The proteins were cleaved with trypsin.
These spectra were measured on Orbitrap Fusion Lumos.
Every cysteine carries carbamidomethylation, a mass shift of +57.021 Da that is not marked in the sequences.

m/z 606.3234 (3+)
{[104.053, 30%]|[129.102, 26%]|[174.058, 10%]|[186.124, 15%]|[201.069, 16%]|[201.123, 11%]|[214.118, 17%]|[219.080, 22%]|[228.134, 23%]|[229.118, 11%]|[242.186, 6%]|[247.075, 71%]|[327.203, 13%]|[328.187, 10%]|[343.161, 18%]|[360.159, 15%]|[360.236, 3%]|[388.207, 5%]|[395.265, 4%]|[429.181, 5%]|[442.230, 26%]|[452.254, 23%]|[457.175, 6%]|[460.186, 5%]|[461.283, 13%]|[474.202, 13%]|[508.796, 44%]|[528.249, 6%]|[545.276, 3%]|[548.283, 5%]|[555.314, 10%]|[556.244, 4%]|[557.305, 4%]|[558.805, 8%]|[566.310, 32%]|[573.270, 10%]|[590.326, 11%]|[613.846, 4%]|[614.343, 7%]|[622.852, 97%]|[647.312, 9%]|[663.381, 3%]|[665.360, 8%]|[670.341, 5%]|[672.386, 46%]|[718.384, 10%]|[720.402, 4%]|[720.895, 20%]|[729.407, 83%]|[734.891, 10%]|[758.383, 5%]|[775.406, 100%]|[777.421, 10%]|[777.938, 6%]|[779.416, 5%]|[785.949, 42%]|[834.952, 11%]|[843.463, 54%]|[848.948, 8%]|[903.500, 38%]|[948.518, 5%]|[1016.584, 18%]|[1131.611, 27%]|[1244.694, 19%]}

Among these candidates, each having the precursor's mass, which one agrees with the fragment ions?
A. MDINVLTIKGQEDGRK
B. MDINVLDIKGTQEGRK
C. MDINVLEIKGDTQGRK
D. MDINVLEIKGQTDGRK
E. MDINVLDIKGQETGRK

Choice E (MDINVLDIKGQETGRK).

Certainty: near certain
Identified fragments: 104.05: M immonium | 129.10: y1-H2O | 186.12: internal KG | 201.12: internal DI-CO | 214.12: internal NV | 219.08: a2 | 228.13: internal IN | 229.12: internal DI | 242.19: internal IK | 247.08: b2 | 327.20: internal INV | 328.19: internal VLD | 343.16: internal DIN | 360.16: b3 | 360.24: y3 | 388.21: y7++ | 442.23: internal DINV | 452.25: y8++ | 457.18: b4-NH3 | 461.28: y4 | 474.20: b4 | 508.80: y9++ | 545.28: a5 | 556.24: b5-NH3 | 557.31: y10-H2O++ | 566.31: y10++ | 573.27: b5 | 590.33: y5 | 613.85: y11-H2O++ | 614.34: y11-NH3++ | 622.85: y11++ | 663.38: y12-H2O++ | 672.39: y12++ | 718.38: y6 | 720.40: y13-H2O++ | 720.90: y13-NH3++ | 729.41: y13++ | 758.38: y7-NH3 | 775.41: y7 | 785.95: y14++ | 834.95: y15-NH3++ | 843.46: y15++ | 903.50: y8 | 1016.58: y9 | 1131.61: y10 | 1244.69: y11